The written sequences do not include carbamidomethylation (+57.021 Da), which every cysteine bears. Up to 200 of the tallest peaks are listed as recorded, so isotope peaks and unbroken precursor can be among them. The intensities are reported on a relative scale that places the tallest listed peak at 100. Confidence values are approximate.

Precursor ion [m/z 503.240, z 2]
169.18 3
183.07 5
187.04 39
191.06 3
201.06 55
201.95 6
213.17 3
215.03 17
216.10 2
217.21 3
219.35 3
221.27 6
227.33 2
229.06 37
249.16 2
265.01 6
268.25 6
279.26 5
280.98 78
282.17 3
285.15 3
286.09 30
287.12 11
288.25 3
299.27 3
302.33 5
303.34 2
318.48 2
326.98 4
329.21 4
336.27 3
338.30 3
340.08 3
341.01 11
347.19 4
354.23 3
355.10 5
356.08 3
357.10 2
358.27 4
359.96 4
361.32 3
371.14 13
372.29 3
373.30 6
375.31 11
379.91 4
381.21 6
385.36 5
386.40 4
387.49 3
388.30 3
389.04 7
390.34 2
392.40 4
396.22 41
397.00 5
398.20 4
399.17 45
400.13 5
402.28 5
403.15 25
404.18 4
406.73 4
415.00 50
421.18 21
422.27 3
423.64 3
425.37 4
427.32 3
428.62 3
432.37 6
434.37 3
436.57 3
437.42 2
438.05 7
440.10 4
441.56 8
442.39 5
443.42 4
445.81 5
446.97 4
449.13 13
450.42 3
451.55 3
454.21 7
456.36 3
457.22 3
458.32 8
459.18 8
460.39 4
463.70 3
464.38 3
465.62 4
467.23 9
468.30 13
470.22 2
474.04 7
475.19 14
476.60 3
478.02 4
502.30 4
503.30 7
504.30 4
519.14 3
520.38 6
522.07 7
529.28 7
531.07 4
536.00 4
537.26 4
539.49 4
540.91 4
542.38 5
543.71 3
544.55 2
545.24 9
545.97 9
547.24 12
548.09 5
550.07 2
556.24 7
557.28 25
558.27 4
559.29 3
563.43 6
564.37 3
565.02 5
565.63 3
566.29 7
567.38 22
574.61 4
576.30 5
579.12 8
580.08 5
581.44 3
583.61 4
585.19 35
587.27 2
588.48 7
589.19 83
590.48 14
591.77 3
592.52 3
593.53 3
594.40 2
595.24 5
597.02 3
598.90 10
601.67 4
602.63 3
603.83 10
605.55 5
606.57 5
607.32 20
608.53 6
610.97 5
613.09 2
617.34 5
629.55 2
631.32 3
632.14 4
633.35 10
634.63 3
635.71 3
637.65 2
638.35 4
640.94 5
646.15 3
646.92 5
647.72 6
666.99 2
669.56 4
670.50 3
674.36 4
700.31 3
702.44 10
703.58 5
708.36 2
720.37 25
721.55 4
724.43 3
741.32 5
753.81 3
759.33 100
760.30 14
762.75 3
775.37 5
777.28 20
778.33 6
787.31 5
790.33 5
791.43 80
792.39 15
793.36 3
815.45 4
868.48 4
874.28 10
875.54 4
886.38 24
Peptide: DIGLSVDDAT
Probability correct: 0.99
Modified residues: none; Explained intensity: 23%; Bond coverage: 7 of 9; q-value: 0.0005; Protein: 3-isopropylmalate dehydratase (leu2, O14289); Location: 504-513; Organism: Schizosaccharomyces pombe
Fragment ions: 191.06 y2+, 201.06 a2+, 229.06 b2+, 286.09 b3+, 371.14 a4+, 381.21 b4-H2O+, 399.17 b4+, 400.13 b4+ isotope, 403.15 y4-H2O+, 404.18 y4-H2O+ isotope, 421.18 y4+, 422.27 y4+ isotope, 557.28 a6+, 585.19 b6+, 607.32 y6+, 700.31 b7+, 720.37 y7+, 721.55 y7+ isotope, 777.28 y8+, 778.33 y8+ isotope, 886.38 b9+

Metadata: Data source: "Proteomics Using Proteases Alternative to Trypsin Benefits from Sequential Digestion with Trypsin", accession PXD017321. Species of origin: Schizosaccharomyces pombe OY26. For these measurements the instrument was LTQ Orbitrap Elite and fragmentation was done by CID. Fragment tolerance: 0.5 m/z.